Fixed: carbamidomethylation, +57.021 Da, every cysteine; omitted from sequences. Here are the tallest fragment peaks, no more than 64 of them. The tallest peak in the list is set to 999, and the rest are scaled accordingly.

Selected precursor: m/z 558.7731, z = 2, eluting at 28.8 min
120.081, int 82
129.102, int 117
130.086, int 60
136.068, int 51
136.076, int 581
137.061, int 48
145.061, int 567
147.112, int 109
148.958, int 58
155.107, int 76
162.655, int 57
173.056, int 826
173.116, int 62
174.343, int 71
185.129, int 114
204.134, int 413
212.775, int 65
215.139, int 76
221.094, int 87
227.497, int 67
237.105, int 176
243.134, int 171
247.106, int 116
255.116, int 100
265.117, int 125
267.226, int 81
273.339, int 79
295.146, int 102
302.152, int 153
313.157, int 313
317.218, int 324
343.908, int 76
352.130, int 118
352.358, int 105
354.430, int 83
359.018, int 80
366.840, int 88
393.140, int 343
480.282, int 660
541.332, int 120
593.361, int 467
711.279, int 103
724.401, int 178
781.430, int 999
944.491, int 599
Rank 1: [Carbamyl]-EYGMIYLGK, 99%
Mods: carbamylation on the N-terminus
Chemical formula: C51H77N11O15S
Calculated monoisotopic mass: 1115.5321 Da
Precursor error: -0.4 ppm
Explained intensity: 71%
Bond coverage: 8 of 8
Taxon: Homo sapiens
Neutral mass: 1115.532 Da
Order taken from the database: none
Peaks accounted for: 147.11 -> y1 | 204.13 -> y2 | 317.22 -> y3 | 480.28 -> y4 | 593.36 -> y5 | 724.40 -> y6 | 781.43 -> y7 | 944.49 -> y8 | 173.06 -> b1 | 393.14 -> b3 | 129.10 -> y1-H2O | 130.09 -> y1-NH3 | 145.06 -> a1 | 221.09 -> internal YG | 302.15 -> internal GMI | 352.13 -> internal YGM | 136.08 -> imm. Y

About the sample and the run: Sample organism: Homo sapiens. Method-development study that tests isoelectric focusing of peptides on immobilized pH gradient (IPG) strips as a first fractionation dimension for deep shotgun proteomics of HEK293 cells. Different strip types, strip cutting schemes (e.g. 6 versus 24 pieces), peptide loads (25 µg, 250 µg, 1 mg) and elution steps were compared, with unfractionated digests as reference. The proteins were cleaved with trypsin. Fragmentation type: HCD.